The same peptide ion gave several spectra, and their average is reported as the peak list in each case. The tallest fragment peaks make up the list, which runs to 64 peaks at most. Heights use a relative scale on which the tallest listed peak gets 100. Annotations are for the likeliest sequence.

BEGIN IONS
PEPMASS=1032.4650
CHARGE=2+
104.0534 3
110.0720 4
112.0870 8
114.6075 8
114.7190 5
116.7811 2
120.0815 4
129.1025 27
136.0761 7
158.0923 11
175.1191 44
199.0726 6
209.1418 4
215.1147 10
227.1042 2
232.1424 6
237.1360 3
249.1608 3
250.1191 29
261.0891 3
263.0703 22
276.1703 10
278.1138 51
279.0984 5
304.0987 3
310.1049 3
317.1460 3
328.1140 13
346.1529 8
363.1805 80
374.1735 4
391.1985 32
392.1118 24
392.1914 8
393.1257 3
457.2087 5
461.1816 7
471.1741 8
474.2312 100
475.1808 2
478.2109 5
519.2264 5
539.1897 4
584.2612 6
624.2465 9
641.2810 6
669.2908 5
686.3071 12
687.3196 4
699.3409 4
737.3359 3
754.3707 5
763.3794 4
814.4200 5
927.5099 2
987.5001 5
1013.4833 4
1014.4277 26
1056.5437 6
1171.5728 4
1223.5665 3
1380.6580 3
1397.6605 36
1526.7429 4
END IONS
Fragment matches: 104.0534 Imm-M, 112.0870 Imm-R-NH3, 120.0815 Imm-F, 158.0923 y1-NH3, 175.1191 y1, 199.0726 b2-CH4SO, 227.1042 internal PE, 263.0703 b2, 276.1703 internal FK, 328.1140 b3-CH4SO, 392.1118 b3, 457.2087 y4-NH3, 471.1741 internal PEDE, 474.2312 y4, 475.1808 b4-CH4SO, 539.1897 b4, 584.2612 internal PEDEL, 669.2908 y6-NH3, 686.3071 y6, 687.3196 y6 13C, 699.3409 y12 2+, 754.3707 y13-H2O 2+, 763.3794 y13 2+, 814.4200 y7, 927.5099 y8, 1056.5437 y9, 1171.5728 y10, 1380.6580 y12-NH3, 1397.6605 y12
Top candidate: M[Oxidation]DEFKPEDELKPDPSDR
Estimated confidence: very strong, 99%
Close rivals: none close
Calculated monoisotopic mass: 2062.9154 Da; Species: Escherichia coli

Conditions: This sample is of Escherichia coli origin. Fragmented using HCD.